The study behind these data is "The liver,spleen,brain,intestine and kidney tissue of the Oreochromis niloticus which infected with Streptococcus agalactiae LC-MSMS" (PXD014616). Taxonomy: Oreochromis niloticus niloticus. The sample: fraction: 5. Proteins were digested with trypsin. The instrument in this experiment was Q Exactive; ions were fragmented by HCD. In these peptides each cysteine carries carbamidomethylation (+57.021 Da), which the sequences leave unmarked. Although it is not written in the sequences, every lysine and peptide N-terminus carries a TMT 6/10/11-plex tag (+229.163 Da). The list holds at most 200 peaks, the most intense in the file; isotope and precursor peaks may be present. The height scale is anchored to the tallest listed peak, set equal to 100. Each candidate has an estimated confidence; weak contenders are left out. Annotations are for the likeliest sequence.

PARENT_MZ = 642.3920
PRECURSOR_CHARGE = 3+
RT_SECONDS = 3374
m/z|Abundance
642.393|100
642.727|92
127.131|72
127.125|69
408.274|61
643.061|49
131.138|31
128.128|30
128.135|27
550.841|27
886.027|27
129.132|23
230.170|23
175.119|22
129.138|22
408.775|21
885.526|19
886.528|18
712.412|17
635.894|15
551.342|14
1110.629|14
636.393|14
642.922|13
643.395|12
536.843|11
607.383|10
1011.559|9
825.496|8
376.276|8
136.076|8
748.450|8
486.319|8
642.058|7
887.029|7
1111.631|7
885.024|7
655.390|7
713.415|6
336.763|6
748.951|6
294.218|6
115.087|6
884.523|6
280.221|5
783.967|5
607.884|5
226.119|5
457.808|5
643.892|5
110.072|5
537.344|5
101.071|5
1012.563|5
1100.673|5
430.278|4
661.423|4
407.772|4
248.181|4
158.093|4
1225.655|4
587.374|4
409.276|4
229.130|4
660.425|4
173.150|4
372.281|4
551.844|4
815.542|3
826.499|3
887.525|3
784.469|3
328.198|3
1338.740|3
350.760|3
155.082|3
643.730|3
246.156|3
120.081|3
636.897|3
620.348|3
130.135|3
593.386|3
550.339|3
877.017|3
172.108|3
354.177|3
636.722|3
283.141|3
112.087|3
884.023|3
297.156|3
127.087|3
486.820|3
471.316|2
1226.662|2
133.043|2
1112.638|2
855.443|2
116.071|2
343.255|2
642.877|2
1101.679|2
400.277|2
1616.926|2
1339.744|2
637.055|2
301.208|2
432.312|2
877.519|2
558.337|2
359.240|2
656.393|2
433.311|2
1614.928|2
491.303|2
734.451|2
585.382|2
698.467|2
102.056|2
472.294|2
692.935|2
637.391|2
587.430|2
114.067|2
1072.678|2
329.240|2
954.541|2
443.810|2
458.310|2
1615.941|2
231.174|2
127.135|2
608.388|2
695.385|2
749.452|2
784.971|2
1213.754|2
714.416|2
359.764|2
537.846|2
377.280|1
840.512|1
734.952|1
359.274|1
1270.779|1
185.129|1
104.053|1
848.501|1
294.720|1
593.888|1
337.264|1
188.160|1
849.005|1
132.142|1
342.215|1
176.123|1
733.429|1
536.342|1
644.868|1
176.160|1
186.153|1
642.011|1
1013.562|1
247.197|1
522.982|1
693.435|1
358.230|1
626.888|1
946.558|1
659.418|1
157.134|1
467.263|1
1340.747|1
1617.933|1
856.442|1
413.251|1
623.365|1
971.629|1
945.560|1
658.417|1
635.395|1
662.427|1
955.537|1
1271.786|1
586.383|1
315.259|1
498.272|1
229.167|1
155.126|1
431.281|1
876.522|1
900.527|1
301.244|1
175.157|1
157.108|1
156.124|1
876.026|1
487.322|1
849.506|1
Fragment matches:
175.119 y1
246.156 y2
359.240 y3
430.278 y4
558.337 y5
655.390 y6
328.198 y6++
712.412 y7
825.496 y8
413.251 y8++
954.541 y9
1011.559 y10
1110.629 y11
1225.655 y12
1338.740 y13
587.430 b1
294.218 b1++
350.760 b2++
815.542 b3
408.274 b3++
457.808 b4++
971.629 b5
486.319 b5++
1100.673 b6
550.841 b6++
1213.754 b7
607.383 b7++
1270.779 b8
635.894 b8++
748.450 b10++
783.967 b11++
840.512 b12++
876.026 b13++
157.108 y1-H2O
158.093 y1-NH3
229.130 y2-NH3
342.215 y3-NH3
695.385 y7-NH3
626.888 b8-H2O++
1072.678 a6
642.393 precursor+++
127.087 internal GP-CO
155.082 internal GP
157.134 internal AL-CO
185.129 internal AL
226.119 internal PQ
283.141 internal GPQ
297.156 internal PQA
354.177 internal GPQA
101.071 immonium Q
102.056 immonium E
112.087 immonium R-NH3
230.170 intact tag
127.125 tag reporter
127.131 tag reporter
127.135 tag reporter
128.128 tag reporter
128.135 tag reporter
129.132 tag reporter
129.138 tag reporter
130.135 tag reporter
131.138 tag reporter
132.142 tag reporter iso1
176.123 y1 iso1
231.174 intact tag iso1
294.720 b1++ iso1
408.775 b3++ iso1
409.276 b3++ iso2
431.281 y4 iso1
458.310 b4++ iso1
486.820 b5++ iso1
487.322 b5++ iso2
551.342 b6++ iso1
551.844 b6++ iso2
607.884 b7++ iso1
608.388 b7++ iso2
636.393 b8++ iso1
636.897 b8++ iso2
642.727 precursor+++ iso1
643.061 precursor+++ iso2
643.395 precursor+++ iso3
656.393 y6 iso1
713.415 y7 iso1
714.416 y7 iso2
748.951 b10++ iso1
749.452 b10++ iso2
784.469 b11++ iso1
784.971 b11++ iso2
826.499 y8 iso1
876.522 b13++ iso1
955.537 y9 iso1
1012.563 y10 iso1
1013.562 y10 iso2
1101.679 b6 iso1
1111.631 y11 iso1
1112.638 y11 iso2
1226.662 y12 iso1
1271.786 b8 iso1
1339.744 y13 iso1
1340.747 y13 iso2
Top candidate: KIDVGEIGPQALAR
Certainty: 0.99
PTMs: only the fixed ones
Calculated monoisotopic mass: 1924.1511 Da
Mass error: +1.6 ppm
Explained intensity: 76%
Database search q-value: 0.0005
Protein: Hemoglobin subunit epsilon 1 (HBE1, A0A669B8U4)
Protein positions: 78-91
Organism: Oreochromis niloticus
Peptide ends: one end was not made by the enzyme
Stretches of unproven order: none